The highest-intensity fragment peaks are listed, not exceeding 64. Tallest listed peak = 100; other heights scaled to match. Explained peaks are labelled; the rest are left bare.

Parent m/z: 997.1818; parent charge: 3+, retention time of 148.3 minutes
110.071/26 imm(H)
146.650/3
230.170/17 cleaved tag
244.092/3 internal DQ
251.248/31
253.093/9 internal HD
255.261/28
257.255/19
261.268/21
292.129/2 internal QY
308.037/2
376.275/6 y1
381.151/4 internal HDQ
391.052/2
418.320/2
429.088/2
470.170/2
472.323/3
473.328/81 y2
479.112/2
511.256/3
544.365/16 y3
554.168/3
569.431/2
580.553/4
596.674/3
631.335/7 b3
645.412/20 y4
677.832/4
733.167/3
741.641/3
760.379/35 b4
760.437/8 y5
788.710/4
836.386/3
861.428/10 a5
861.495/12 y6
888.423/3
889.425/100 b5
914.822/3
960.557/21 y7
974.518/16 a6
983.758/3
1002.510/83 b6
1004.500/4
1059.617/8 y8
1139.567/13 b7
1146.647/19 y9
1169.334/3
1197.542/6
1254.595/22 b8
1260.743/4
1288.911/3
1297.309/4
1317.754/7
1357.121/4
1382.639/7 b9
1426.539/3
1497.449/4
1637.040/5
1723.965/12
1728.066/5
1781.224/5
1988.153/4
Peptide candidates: {"(tmt)-TNWEEIHDQYQGLSVVTDTAPK(tmt)": "very strong, 99%"}
Formula: C127[13C]8H207N31[15N]2O43 | Monoisotopic mass: 2988.5235 Da | Explained intensity: 70% | Cleavages seen: 16 of 21 | From protein: Enkurin (Enkurin, N0E3X2) | Location: 204-225 | Taxon: Mytilus galloprovincialis | Observed mass: 2988.524 Da | Order taken from the database: T1-W3, Y10-L13

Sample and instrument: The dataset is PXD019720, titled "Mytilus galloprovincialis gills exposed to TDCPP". Taxonomy: Mytilus galloprovincialis. Sample details: run type: fraction series; material: gills; mixed conditions: control, solvent control (acetone) and TDCPP 10 µg/L at 7 and 28 days; extract: high pH reversed-phase peptide fraction; fraction: fraction 4. Proteolytic enzyme: trypsin. These spectra were measured on LTQ Orbitrap Elite.